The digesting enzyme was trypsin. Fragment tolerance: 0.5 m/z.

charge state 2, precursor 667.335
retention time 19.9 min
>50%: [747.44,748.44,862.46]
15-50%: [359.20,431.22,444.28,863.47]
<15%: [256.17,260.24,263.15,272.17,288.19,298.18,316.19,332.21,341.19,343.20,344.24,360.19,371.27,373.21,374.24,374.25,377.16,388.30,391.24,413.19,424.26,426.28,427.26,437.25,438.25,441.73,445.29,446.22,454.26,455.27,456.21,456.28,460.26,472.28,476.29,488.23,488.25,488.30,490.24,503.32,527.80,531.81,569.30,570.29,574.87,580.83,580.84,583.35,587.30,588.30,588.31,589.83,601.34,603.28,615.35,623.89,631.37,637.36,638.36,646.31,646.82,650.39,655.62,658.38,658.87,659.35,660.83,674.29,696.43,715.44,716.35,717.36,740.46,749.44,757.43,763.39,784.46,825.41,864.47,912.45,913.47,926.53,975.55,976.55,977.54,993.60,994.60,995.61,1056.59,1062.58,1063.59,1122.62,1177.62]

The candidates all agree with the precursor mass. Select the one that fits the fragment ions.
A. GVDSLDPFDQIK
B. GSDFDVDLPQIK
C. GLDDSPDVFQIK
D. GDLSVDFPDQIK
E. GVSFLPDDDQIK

Option A: GVDSLDPFDQIK.

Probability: 99%
Labelled peaks: [(260.24, "y2"), (272.17, "b3"), (341.19, "b4-H2O"), (359.20, "b4"), (360.19, "b4 isotope"), (371.27, "y3-NH3"), (388.30, "y3"), (444.28, "a5"), (454.26, "b5-H2O"), (455.27, "b5-H2O isotope"), (472.28, "b5"), (488.25, "y8++"), (503.32, "y4"), (569.30, "b6-H2O"), (587.30, "b6"), (588.30, "b6 isotope"), (650.39, "y5"), (747.44, "y6"), (748.44, "y6 isotope"), (862.46, "y7"), (863.47, "y7 isotope"), (975.55, "y8"), (1056.59, "b10-H2O"), (1062.58, "y9"), (1063.59, "y9 isotope"), (1177.62, "y10")]